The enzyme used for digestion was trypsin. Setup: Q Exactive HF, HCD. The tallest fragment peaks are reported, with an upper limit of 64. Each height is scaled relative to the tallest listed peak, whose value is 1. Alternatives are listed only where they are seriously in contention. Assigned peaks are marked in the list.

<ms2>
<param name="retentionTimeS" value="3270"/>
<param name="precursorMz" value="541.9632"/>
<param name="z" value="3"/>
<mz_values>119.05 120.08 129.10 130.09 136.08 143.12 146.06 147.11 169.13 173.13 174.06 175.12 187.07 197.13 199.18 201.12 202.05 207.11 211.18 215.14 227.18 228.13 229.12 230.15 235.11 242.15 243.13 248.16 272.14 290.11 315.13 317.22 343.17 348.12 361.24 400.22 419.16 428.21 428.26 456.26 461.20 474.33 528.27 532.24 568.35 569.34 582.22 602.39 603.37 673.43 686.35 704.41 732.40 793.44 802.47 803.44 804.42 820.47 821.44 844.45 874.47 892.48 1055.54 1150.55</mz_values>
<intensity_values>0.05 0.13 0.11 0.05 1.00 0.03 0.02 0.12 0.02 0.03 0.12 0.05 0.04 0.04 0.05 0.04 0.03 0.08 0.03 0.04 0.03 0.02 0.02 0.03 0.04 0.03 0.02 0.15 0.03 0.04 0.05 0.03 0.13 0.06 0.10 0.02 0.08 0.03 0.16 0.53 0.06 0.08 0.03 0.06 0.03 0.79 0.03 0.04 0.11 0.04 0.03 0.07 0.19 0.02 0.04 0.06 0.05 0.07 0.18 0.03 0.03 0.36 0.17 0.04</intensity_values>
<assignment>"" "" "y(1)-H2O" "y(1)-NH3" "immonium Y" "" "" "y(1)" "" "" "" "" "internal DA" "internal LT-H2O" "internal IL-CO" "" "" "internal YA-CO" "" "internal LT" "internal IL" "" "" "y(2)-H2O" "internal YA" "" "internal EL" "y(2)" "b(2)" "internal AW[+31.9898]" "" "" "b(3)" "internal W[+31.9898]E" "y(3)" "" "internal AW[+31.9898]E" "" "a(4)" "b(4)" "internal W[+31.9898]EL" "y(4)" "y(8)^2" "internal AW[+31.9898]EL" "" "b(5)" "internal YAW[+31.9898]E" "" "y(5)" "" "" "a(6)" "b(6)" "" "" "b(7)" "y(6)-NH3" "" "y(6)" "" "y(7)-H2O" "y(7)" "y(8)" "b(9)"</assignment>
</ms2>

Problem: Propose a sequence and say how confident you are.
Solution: RDAILYAW[+31.9898]ELLTK [0.90]

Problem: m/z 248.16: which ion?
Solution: m/z 248.16 is due to y(2), that is, the last 2 residues (TK), charge 1+.

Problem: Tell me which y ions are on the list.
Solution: y1, y2, y3, y4, y5, y6, y7 and y8.

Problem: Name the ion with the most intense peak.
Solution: Ion immonium Y is the peak at m/z 136.08: the immonium ion of tyrosine.